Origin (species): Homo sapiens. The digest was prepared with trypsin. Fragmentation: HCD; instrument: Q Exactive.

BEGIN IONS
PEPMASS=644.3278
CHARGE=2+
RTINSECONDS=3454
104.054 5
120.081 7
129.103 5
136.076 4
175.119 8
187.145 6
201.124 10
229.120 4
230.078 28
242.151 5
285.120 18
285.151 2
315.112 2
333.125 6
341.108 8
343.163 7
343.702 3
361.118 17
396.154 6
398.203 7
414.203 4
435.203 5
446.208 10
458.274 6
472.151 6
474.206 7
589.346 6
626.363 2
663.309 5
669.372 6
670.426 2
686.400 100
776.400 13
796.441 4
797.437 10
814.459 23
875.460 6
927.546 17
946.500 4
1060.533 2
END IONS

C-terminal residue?
R = arginine.

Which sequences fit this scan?
1. N(deam)GGMLQPPLGFR - 0.98

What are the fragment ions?
y1+: 175.119
y5+: 589.346
y6+: 686.400
y6++: 343.702
y7+: 814.459
y8+: 927.546
b3+: 230.078
b4+: 361.118
b5+: 474.206
y6-NH3+: 669.372
y7-NH3+: 797.437
a4+: 333.125
a5+: 446.208
internal-LQ: 242.151
immonium M: 104.054
immonium F: 120.081

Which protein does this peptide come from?
Polycomb protein SCMH1 (SCMH1, Q96GD3), residues 119 to 130.

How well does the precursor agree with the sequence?
A theoretical m/z of 644.3293 puts the error at -2.4 ppm.

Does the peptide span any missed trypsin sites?
No missed cleavages.